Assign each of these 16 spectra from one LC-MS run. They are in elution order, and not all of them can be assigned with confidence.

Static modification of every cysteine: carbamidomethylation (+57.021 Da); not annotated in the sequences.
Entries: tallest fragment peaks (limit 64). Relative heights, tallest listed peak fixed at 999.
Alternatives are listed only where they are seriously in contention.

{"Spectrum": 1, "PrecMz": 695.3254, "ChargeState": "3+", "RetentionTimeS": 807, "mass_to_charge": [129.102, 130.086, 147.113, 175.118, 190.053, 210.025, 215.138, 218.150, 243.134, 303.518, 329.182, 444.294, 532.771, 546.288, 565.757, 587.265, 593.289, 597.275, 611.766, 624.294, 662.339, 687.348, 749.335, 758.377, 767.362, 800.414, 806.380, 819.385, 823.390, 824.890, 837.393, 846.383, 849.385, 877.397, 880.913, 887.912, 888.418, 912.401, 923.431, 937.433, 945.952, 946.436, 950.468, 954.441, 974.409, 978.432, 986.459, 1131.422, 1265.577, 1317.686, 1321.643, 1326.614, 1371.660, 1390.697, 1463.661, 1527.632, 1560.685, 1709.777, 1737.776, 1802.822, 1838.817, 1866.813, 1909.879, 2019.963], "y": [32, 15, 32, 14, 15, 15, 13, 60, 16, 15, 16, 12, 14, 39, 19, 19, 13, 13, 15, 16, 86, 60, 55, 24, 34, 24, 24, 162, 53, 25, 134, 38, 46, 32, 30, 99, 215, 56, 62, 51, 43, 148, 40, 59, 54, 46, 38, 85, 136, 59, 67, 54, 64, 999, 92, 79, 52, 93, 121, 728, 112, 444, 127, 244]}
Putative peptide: IEEDTDRDRYM[Oxidation]SPLEAK
ID confidence: highly likely, 90%
Close rivals: -
Monoisotopic mass: 2082.9528 Da; Protein: ATP-dependent Clp protease proteolytic subunit (CHLRE_12g500950v5, A8IJ60)
Peak labels:
- 129.102: y1-H2O
- 130.086: y1-NH3
- 147.113: y1
- 215.138: a2
- 218.150: y2
- 243.134: b2
- 329.182: y3-H2O
- 565.757: b9^2
- 937.433: y8-NH3
- 974.409: b8
- 1317.686: y11-CH4SO
- 1527.632: b12
- 1560.685: b13-CH4SO
- 1709.777: a14
- 1737.776: b14
- 1802.822: b15-CH4SO
- 1838.817: a15
- 1866.813: b15

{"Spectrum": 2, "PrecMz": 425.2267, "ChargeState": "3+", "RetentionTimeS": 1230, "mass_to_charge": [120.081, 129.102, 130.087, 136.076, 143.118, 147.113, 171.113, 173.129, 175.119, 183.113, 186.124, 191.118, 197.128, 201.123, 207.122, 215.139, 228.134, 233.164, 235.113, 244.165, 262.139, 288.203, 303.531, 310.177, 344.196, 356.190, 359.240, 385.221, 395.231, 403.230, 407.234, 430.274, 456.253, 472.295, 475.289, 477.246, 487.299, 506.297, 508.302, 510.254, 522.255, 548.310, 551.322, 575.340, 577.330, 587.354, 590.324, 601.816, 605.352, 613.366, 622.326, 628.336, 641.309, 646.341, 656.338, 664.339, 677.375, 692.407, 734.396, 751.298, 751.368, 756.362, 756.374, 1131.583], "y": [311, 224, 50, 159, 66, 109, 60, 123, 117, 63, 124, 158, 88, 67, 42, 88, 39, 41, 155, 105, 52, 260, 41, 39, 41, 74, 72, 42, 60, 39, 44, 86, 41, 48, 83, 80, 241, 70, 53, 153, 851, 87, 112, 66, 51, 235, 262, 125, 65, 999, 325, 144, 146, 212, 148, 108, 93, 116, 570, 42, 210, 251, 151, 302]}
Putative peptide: AALRDEMGALAR
ID confidence: highly likely, 90%
Close rivals: -
Monoisotopic mass: 1272.6609 Da; Protein: Alanine--tRNA ligase (CHLRE_02g143200v5, A0A2K3E3Y9)
Peak labels:
- 175.119: y1
- 359.240: y3
- 430.274: y4
- 487.299: y5
- 601.816: y11^2
- 628.336: a6
- 656.338: b6
- 1131.583: y10

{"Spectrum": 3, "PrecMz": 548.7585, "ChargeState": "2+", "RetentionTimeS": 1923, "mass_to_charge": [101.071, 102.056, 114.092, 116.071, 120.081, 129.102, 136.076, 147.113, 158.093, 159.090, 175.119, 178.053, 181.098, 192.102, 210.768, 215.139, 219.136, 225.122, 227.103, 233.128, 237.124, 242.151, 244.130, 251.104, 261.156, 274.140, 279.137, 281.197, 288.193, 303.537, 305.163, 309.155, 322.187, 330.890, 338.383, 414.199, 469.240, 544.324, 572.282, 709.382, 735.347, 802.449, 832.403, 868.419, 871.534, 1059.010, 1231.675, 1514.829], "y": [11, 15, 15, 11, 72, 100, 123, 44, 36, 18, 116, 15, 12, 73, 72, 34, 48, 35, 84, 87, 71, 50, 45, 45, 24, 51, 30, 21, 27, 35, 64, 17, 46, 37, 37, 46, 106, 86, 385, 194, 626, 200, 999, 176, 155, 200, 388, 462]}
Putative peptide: YTPYSYFR
ID confidence: almost certain, 98%
Close rivals: -
Monoisotopic mass: 1095.5025 Da; Protein: 5'-nucleotidase (CHLRE_13g573150v5, A0A2K3CZW1)
Peak labels:
- 120.081: imm(F)
- 136.076: imm(Y)
- 158.093: y1-NH3
- 175.119: y1
- 237.124: a2
- 251.104: internal-YS
- 305.163: y2-NH3
- 322.187: y2
- 572.282: y4
- 735.347: y5
- 832.403: y6

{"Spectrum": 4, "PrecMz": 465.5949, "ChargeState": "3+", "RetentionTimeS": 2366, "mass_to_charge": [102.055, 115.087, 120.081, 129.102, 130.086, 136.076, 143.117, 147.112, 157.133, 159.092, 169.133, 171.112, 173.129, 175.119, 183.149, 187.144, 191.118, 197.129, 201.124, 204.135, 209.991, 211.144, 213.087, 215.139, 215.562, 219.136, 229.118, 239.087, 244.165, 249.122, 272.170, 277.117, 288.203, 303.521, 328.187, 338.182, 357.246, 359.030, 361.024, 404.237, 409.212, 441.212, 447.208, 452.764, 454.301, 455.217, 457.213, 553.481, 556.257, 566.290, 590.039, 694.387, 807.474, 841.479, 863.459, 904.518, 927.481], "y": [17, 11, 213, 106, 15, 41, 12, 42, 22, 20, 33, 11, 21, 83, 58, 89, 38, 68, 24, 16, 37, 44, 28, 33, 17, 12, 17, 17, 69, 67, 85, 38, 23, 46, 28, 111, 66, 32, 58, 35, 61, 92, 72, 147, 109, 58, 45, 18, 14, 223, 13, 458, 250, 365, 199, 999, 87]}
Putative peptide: FETLPLKVEYR
ID confidence: almost certain, 99%
Close rivals: -
Monoisotopic mass: 1393.7606 Da; Protein: DUF7912 domain-containing protein (CHLRE_06g290150v5, A0A2K3DQ84)
Peak labels:
- 102.055: imm(E)
- 120.081: imm(F)
- 136.076: imm(Y)
- 175.119: y1
- 183.149: internal-LP-CO
- 187.144: internal-TL-CO
- 197.129: internal-TL-H2O
- 201.124: internal-VE-CO
- 211.144: internal-LP
- 215.139: internal-TL
- 229.118: internal-VE
- 249.122: a2
- 277.117: b2
- 338.182: y2
- 404.237: y6^2
- 452.764: y7^2
- 566.290: y4
- 694.387: y5
- 807.474: y6
- 904.518: y7

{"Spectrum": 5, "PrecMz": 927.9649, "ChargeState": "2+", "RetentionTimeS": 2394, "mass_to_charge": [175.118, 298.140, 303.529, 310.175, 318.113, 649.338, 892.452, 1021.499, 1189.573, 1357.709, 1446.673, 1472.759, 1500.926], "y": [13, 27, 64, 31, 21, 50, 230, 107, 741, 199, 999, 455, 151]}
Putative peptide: [Gln->pyro-Glu]-QVVVPAEQEAATAASTSGR
ID confidence: highly likely, 90%
Close rivals: -
Monoisotopic mass: 1853.9119 Da; Protein: Serine aminopeptidase S33 domain-containing protein (CHLRE_17g718600v5, A0A2K3CQ50)
Peak labels:
- 175.118: y1
- 298.140: internal-PAE
- 310.175: b3
- 649.338: y7
- 892.452: y10
- 1021.499: y11
- 1189.573: b12-NH3
- 1446.673: y15

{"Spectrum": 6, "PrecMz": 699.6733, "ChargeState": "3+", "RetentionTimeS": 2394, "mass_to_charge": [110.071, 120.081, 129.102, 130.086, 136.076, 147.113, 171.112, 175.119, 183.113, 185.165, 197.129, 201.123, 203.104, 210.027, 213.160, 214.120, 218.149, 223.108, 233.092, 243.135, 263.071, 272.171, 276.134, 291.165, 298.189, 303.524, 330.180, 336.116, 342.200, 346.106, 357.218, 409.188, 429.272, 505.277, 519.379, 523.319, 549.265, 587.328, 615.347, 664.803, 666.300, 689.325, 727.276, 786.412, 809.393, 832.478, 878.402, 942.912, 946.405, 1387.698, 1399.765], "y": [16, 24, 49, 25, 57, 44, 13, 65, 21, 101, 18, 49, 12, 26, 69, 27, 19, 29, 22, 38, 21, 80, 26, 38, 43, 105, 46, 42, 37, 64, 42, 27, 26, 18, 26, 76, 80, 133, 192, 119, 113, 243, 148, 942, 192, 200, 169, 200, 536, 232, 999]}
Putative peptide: VLEVSNTSLHAPCPWDSGK
ID confidence: highly likely, 90%
Close rivals: -
Monoisotopic mass: 2095.9997 Da; Protein: Phosphoribosylformylglycinamidine cyclo-ligase (CHLRE_07g318750v5, A8I6R4)
Peak labels:
- 110.071: imm(H)
- 129.102: y1-H2O
- 130.086: y1-NH3
- 147.113: y1
- 185.165: a2
- 213.160: b2
- 291.165: y3
- 342.200: b3
- 689.325: y6
- 878.402: y16^2
- 946.405: y8

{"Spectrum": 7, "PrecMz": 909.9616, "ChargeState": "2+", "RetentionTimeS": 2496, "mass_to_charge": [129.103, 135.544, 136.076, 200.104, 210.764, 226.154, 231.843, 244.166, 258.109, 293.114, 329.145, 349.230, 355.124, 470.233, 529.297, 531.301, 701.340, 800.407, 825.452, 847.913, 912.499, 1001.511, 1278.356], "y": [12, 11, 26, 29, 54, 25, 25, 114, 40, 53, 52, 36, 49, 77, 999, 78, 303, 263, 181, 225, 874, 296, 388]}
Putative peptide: AAGEYEATLLVGDPSTPK
ID confidence: highly likely, 90%
Close rivals: -
Monoisotopic mass: 1817.9047 Da; Protein: Ribophorin II (CHLRE_08g368450v5, A0A2K3DH22)
Peak labels:
- 129.103: y1-H2O
- 136.076: imm(Y)
- 200.104: b3
- 226.154: y2-H2O
- 244.166: y2
- 258.109: internal-AGE
- 293.114: internal-EY
- 329.145: b4
- 529.297: y5
- 701.340: y7
- 800.407: y8
- 1001.511: b10-H2O

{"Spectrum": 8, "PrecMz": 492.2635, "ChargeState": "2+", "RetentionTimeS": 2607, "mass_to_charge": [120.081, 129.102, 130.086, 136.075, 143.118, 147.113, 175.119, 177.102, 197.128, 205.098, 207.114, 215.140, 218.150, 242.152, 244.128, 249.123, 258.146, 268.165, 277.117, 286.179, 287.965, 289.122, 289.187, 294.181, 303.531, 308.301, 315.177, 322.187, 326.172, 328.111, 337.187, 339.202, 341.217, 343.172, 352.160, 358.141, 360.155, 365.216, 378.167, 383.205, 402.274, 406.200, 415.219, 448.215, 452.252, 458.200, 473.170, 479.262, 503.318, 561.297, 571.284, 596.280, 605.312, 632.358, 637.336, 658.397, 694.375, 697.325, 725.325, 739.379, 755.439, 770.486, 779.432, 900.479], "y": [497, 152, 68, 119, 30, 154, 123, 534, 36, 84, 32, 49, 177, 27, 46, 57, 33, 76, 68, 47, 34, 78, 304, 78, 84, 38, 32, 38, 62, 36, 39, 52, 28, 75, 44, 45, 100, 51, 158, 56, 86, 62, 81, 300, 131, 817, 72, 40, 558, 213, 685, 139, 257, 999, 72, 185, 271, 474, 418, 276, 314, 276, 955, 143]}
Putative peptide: GFFETLAAK
ID confidence: almost certain, 99%
Close rivals: -
Monoisotopic mass: 982.5124 Da; Protein: Coatomer subunit alpha (CHLRE_13g565850v5, A0A2K3CZA0)
Peak labels:
- 120.081: imm(F)
- 129.102: y1-H2O
- 130.086: y1-NH3
- 147.113: y1
- 177.102: a2
- 205.098: b2
- 218.150: y2
- 289.187: y3
- 352.160: b3
- 360.155: internal-FET-H2O
- 378.167: internal-FET
- 402.274: y4
- 415.219: internal-ETLA
- 503.318: y5
- 632.358: y6
- 779.432: y7

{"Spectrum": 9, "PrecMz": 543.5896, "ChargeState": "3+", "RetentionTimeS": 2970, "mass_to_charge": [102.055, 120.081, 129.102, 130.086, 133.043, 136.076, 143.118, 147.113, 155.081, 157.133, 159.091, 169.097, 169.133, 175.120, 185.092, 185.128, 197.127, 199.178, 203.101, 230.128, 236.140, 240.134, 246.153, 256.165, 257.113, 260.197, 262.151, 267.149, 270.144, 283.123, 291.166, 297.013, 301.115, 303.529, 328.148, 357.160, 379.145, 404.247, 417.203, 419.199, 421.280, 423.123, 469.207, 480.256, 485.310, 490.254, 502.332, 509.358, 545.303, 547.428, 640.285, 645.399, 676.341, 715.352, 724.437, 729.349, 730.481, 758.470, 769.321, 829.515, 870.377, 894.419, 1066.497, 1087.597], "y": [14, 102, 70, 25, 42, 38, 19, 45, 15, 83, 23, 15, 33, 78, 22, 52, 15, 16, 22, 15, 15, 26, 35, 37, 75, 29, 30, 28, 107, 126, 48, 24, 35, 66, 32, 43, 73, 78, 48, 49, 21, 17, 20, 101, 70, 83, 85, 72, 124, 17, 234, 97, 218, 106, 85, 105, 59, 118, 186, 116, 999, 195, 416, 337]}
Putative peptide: AIAFCPVTECSFAR
ID confidence: almost certain, 99%
Close rivals: -
Monoisotopic mass: 1627.7487 Da; Protein: Ribosomal protein S1 homologue (S1, Q70DX8)
Peak labels:
- 102.055: imm(E)
- 120.081: imm(F)
- 133.043: imm(C(cam))
- 157.133: a2
- 169.133: internal-PV-CO
- 175.120: y1
- 185.128: b2
- 197.127: internal-PV
- 246.153: y2
- 256.165: b3
- 357.160: internal-CPV
- 379.145: internal-AFC
- 480.256: y4
- 640.285: y5
- 870.377: y7
- 1066.497: y9

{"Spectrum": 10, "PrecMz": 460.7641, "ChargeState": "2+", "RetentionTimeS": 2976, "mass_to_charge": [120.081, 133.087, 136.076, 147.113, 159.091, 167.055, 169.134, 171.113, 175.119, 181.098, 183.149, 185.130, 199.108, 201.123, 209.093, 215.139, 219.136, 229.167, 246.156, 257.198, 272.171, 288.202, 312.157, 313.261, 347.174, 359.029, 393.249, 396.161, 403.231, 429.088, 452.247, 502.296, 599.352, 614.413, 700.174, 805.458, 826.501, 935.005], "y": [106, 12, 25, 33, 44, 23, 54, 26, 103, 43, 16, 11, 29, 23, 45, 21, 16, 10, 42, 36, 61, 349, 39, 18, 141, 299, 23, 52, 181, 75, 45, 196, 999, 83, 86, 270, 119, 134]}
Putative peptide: [Gln->pyro-Glu]-QPIPVDLR
ID confidence: almost certain, 99%
Close rivals: -
Monoisotopic mass: 919.5127 Da; Protein: Ribosomal protein L1 (CHLRE_07g314100v5, A8I645)
Peak labels:
- 175.119: y1
- 181.098: a2
- 209.093: b2
- 288.202: y2
- 312.157: internal-PVD
- 403.231: y3
- 452.247: p-NH3^2
- 502.296: y4
- 599.352: y5

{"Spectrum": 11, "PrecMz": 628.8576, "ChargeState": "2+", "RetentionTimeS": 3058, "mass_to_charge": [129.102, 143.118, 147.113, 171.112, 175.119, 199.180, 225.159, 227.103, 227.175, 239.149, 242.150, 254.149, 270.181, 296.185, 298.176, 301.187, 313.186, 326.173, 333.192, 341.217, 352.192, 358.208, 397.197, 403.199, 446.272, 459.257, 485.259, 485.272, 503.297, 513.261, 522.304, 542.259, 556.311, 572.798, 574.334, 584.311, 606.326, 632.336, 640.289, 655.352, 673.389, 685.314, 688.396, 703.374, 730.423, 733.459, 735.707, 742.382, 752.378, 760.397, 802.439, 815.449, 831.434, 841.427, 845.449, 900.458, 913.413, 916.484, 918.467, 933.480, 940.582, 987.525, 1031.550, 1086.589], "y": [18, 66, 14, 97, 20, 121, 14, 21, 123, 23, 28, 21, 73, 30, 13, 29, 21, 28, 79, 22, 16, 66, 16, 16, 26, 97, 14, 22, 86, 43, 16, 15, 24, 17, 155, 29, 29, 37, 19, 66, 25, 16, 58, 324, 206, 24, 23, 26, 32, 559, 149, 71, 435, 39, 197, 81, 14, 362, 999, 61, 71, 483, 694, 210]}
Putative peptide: AVVAADGVAGLWK
ID confidence: highly likely, 90%
Close rivals: -
Monoisotopic mass: 1255.6925 Da; Protein: Mitochondrial substrate carrier protein (CHLRE_15g641200v5, A8JHJ5)
Peak labels:
- 129.102: y1-H2O
- 143.118: a2
- 147.113: y1
- 171.112: b2
- 242.150: internal-VAA
- 270.181: b3
- 333.192: y2
- 341.217: b4
- 446.272: y3
- 485.259: y10-H2O^2
- 503.297: y4
- 574.334: y5
- 730.423: y7
- 845.449: y8
- 916.484: y9
- 987.525: y10
- 1086.589: y11
Probably co-isolated: LLLSAGPFTGGPK [z=2] - b2 227.175, y3 301.187, y4 358.208, y5 459.257, y6 606.326, y7 703.374, y8 760.397, y9 831.434, y10 918.467, y11 1031.550

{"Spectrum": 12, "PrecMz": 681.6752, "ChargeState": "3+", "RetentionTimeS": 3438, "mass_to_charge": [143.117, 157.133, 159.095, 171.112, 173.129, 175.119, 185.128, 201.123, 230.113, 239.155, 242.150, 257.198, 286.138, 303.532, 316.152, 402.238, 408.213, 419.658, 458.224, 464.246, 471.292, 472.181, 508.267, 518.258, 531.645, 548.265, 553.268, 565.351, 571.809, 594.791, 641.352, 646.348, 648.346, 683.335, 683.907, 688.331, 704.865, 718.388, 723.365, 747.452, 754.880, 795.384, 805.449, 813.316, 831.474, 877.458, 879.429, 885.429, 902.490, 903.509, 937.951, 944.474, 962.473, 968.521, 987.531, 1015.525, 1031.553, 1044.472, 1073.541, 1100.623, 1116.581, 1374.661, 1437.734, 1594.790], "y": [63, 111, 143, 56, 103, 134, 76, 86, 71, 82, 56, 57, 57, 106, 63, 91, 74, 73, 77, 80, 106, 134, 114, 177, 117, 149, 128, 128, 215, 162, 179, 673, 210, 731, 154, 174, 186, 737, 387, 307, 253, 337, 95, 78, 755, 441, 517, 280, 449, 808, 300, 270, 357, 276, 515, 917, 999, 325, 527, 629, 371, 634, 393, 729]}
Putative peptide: ALGDAGLAWDGQEIKDLDR
ID confidence: almost certain, 99%
Close rivals: -
Monoisotopic mass: 2042.0069 Da; Protein: 3-oxoacyl-[acyl-carrier-protein] synthase (CHLRE_07g335300v5, A8JCK1)
Peak labels:
- 157.133: a2
- 175.119: y1
- 185.128: b2
- 242.150: b3
- 286.138: internal-LGD
- 518.258: y4
- 594.791: y10^2
- 646.348: y5
- 723.365: y12^2
- 754.880: b15-NH3^2
- 877.458: b17^2
- 1073.541: y9
- 1374.661: y11

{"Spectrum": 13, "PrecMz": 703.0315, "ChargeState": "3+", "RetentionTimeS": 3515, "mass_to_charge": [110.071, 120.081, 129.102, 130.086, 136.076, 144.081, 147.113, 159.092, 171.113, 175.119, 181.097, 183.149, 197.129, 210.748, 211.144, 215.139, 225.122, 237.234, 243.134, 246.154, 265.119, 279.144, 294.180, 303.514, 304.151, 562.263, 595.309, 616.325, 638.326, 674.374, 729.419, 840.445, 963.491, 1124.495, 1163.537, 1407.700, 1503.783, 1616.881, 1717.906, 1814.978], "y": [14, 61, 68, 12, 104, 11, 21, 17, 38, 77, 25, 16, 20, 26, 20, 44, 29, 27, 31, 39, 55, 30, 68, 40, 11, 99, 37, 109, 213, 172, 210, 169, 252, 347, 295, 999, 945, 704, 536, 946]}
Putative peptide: YEPTIGVEVRPLDFTTNR
ID confidence: highly likely, 90%
Close rivals: -
Monoisotopic mass: 2106.0746 Da; Protein: GTP-binding nuclear protein (CHLRE_03g191050v5, A8IRX5)
Peak labels:
- 120.081: imm(F)
- 136.076: imm(Y)
- 171.113: internal-IG
- 175.119: y1
- 183.149: internal-PL-CO
- 197.129: internal-TI-H2O
- 211.144: internal-PL
- 215.139: internal-TI
- 265.119: a2
- 638.326: y5
- 963.491: y8
- 1503.783: y13
- 1616.881: y14
- 1717.906: b15
- 1814.978: y16

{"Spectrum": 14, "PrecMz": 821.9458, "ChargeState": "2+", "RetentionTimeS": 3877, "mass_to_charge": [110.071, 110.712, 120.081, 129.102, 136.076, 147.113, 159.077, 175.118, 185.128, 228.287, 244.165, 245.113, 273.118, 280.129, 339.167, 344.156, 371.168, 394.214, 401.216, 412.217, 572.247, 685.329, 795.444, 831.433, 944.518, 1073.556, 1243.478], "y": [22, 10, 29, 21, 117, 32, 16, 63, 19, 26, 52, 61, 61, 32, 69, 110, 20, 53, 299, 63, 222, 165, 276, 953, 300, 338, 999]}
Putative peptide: SANALLEIPCASGVIK
ID confidence: highly likely, 90%
Close rivals: -
Monoisotopic mass: 1641.8760 Da
Peak labels:
- 129.102: y1-H2O
- 147.113: y1
- 159.077: b2
- 185.128: internal-AL
- 273.118: b3
- 344.156: b4
- 572.247: internal-PCASGV
- 831.433: y8
- 944.518: y9
- 1073.556: y10

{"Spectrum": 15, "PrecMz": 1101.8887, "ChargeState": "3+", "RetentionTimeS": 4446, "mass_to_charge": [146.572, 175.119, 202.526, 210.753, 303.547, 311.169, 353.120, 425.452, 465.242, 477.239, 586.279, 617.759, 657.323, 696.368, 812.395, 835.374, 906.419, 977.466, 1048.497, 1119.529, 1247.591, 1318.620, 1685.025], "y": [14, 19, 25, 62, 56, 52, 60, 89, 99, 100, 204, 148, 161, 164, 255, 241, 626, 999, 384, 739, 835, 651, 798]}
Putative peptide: AAATATTSTATVATAAPAAAATAAAGAAAAAADTASGSAR
ID confidence: about even, 60%
Close rivals: -
Peak labels:
- 175.119: y1
- 311.169: internal-AAPA
- 477.239: y5
- 657.323: b8-H2O
- 835.374: y9
- 906.419: y10
- 977.466: y11
- 1048.497: y12
- 1119.529: y13
- 1247.591: y15
- 1318.620: y16

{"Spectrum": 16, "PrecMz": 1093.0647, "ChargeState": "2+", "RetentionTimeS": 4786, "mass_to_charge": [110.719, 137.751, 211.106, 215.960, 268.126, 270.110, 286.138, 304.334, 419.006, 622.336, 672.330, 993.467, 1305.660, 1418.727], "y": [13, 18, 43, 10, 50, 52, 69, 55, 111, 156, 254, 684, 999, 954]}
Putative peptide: EVGLPDGVLNVVTGYGPTAGNR
ID confidence: about even, 60%
Close rivals: -
Peak labels:
- 211.106: b2-H2O
- 268.126: b3-H2O
- 286.138: b3
- 672.330: y7
- 993.467: y10
- 1305.660: y13
- 1418.727: y14

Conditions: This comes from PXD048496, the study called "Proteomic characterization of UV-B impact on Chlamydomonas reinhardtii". The sample was obtained from Chlamydomonas reinhardtii. Recorded for this sample: material: cells, membrane-enriched pellet; treatment: control (UV-B blocked); time: 16 h; medium: High Salt Medium. Cleavage enzyme: trypsin. The instrument in this experiment was Q Exactive HF.